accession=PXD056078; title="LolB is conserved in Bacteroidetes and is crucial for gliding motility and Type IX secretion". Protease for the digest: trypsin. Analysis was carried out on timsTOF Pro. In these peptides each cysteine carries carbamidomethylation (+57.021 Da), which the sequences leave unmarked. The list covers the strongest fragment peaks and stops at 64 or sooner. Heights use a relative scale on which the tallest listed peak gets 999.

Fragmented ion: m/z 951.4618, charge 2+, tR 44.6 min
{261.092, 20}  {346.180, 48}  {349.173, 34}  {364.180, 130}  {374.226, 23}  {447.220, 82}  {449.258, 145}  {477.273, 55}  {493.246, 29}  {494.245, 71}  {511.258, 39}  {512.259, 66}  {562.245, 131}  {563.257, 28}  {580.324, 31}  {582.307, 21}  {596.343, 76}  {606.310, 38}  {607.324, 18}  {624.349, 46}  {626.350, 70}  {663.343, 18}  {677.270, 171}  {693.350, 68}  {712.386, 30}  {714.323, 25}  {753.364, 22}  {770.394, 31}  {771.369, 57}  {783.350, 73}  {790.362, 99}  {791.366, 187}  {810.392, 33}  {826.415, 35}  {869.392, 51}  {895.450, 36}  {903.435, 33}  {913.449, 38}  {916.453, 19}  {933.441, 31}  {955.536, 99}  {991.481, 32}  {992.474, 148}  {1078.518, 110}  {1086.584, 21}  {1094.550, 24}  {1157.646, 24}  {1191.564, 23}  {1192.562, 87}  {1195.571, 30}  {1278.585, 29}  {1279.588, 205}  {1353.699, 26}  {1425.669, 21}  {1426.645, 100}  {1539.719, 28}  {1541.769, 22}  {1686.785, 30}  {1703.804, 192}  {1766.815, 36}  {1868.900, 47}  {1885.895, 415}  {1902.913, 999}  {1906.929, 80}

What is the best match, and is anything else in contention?
#1 LSYLFSNSSILDDGENK (prob. 0.99)

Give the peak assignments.
346.18  b3-18
364.18  b3
447.22  y4
477.27  b4
562.25  y5
596.34  a5
624.35  b5
677.27  y6
693.35  b6-18
790.36  y7
903.44  y8
1094.55  b10-18
1191.56  y11
1278.59  y12
1425.67  y13

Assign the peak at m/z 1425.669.
The annotation at m/z 1425.669 is y13, which stands for the last 13 residues (FSNSSILDDGENK), charge 1+.

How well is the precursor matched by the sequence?
We calculate m/z 951.4600, so the error is +1.9 ppm.